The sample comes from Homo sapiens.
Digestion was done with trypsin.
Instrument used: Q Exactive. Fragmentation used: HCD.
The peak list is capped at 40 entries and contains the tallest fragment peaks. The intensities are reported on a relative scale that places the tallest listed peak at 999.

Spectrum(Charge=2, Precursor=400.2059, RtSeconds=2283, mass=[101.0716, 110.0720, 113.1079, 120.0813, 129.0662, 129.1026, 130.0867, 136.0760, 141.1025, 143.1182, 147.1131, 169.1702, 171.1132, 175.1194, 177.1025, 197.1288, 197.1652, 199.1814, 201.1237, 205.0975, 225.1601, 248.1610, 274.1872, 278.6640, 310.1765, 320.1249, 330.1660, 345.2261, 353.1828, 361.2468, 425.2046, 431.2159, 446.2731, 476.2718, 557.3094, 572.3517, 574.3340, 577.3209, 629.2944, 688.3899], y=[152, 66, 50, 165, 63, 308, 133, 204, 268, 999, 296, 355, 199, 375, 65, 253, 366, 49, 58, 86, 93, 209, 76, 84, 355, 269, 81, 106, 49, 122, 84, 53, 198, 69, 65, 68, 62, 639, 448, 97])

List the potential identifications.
{"AVGFDYK": "95%"}

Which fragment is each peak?
y1 = 147.1131 | y2 = 310.1765 | y3 = 425.2046 | y5 = 629.2944 | b2 = 171.1132 | y1-H2O = 129.1026 | y1-NH3 = 130.0867 | a2 = 143.1182 | internal-GFD = 320.1249 | Imm-F = 120.0813 | Imm-Y = 136.0760

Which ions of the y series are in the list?
y1, y2, y3 and y5.

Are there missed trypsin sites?
None.